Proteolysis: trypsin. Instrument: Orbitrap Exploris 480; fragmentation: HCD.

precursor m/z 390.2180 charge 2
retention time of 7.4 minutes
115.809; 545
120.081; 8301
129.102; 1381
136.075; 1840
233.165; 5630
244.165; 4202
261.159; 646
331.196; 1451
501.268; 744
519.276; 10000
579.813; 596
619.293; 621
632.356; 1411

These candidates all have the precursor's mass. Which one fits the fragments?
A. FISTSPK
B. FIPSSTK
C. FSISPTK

Option: A; peptide: FISTSPK. Totals of matched b and y ions: 5 for A, 3 for B and 1 for C.

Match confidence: secure, 99%
Peaks accounted for: Imm-F = 120.08, y(1)-H2O+ = 129.10, a(2)+ = 233.17, y(2)+ = 244.17, b(2)+ = 261.16, y(3)+ = 331.20, y(5)-H2O+ = 501.27, y(5)+ = 519.28, y(6)+ = 632.36